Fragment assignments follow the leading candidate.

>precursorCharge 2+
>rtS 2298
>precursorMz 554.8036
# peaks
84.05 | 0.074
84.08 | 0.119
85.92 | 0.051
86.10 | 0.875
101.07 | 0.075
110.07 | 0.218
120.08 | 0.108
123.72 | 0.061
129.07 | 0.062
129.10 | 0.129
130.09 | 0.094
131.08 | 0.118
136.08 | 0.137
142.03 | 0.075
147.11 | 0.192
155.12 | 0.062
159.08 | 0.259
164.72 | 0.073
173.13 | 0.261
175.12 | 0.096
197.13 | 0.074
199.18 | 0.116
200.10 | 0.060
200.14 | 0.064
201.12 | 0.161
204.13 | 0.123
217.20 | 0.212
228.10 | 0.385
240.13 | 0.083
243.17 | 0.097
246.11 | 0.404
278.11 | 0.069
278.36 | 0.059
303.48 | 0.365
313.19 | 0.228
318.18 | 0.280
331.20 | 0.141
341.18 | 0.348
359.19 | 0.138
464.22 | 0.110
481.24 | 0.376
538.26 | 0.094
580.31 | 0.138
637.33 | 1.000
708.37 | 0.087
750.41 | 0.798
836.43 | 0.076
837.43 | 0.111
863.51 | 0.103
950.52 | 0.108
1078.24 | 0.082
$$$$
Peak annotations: 147.11 is y1+ | 204.13 is y2+ | 318.18 is y3+ | 481.24 is y4+ | 580.31 is y5+ | 637.33 is y6+ | 750.41 is y7+ | 863.51 is y8+ | 159.08 is b2+ | 246.11 is b3+ | 359.19 is b4+ | 129.10 is y1-H2O+ | 130.09 is y1-NH3+ | 464.22 is y4-NH3+ | 228.10 is b3-H2O+ | 341.18 is b4-H2O+ | 131.08 is a2+ | 331.20 is a4+ | 173.13 is internal SI-CO | 201.12 is internal SI | 278.11 is internal YN | 84.08 is K-NH3 immonium | 86.10 is L/I immonium | 136.08 is Y immonium
Ranking: {"TGSIIGVYNGK": 0.99}
Cleavages seen: 9 of 10
Protein match: 40S ribosomal protein S15 (RpS15, Q7JZW2)
Position in protein: 93-103
Precursor neutral mass: 1107.593 Da
Termini: one end was not made by the enzyme
Order taken from the database: T1-G2

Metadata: This sample is of Drosophila melanogaster origin. Sample conditions: material: cultured cells; medium: Schneider's Drosophila medium; time: 48 h. Digestion enzyme: trypsin. Setup: Q Exactive HF, HCD.